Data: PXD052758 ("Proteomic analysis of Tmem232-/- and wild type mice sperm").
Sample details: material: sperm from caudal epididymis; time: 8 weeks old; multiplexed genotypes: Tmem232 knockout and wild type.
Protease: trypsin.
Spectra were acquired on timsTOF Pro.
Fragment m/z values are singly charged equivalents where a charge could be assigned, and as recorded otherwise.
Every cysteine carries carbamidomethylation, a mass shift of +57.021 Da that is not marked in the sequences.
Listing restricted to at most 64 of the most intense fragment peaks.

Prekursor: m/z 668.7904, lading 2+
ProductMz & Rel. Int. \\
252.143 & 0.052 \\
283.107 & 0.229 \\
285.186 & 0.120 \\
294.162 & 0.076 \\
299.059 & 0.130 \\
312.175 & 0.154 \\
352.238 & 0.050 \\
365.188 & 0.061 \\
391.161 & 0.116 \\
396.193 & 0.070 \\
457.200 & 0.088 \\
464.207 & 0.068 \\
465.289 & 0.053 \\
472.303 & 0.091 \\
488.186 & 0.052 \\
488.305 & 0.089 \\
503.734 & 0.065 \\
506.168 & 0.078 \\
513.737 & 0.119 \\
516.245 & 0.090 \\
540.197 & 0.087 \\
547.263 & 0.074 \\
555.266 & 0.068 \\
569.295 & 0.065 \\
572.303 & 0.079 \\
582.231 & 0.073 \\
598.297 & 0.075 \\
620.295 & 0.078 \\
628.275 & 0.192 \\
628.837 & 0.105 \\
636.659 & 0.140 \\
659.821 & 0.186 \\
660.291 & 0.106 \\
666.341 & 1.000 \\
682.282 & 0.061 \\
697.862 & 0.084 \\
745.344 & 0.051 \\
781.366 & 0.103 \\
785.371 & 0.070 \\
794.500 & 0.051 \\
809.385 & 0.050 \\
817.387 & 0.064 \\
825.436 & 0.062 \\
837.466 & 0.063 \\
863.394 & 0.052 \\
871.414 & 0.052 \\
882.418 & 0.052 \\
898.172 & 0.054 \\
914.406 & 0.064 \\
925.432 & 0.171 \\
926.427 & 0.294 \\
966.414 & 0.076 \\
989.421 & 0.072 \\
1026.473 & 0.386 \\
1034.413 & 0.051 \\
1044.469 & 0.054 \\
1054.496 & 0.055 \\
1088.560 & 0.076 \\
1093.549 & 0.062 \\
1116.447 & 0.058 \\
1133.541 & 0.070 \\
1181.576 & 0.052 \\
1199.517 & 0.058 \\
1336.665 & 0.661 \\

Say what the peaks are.
283.107 = a2, 312.175 = y2, 513.737 = y9^2+, 569.295 = y4, 666.341 = y5, 781.366 = y6, 1026.473 = y9

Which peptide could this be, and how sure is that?
M[+15.9949]YTGSDPWAHR - secure

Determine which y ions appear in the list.
y2, y4, y5, y6 and y9.